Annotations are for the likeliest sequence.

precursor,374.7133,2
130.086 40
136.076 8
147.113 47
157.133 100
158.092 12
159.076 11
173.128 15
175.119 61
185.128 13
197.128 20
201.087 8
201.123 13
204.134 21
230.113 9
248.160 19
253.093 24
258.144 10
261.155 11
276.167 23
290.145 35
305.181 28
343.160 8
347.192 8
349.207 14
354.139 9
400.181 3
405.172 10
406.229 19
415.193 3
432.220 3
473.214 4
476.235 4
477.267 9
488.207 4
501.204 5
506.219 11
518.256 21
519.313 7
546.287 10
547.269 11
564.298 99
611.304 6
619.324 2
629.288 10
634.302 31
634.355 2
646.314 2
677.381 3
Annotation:
* 147.113 = y1 +K
* 204.134 = y2 +G
* 305.181 = y3 +T
* 406.229 = y4 +T
* 477.267 = y5 +A
* 564.298 = y6 +S
* 677.381 = y7 +I
* 185.128 = b2 +AI
* 130.086 = y1-NH3
* 546.287 = y6-H2O
* 547.269 = y6-NH3
* 157.133 = a2
* 159.076 = int. SA
* 173.128 = int. IS-CO
* 201.123 = int. IS
First choice: AISATTGK - 99%
Monoisotopic mass: 747.4127 Da; Mass error: -0.8 ppm; Explained intensity: 52%; Backbone bonds with an ion: 7 of 7; Source protein: Transforming growth factor beta regulator 1 (Tbrg1, Q3UB74); Location: 269-276; Species: Mus musculus; Neutral mass: 747.412 Da; Order not fixed by the main ion series: none

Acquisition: Sample source (organism): Mus musculus. Sample details: strain: AML12; material: hepatocyte cell line cells; genotype: doxycycline-inducible Uhrf2-BioID; treatment: doxycycline + MG-132; dose: doxycycline 10 ug/ml, MG-132 5 uM; medium: DMEM, 10% FBS, 1% penicillin/streptomycin, 50 uM biotin; extract: streptavidin pull-down of biotinylated proteins. The proteins had been digested by trypsin. For these measurements the instrument was Q Exactive HF.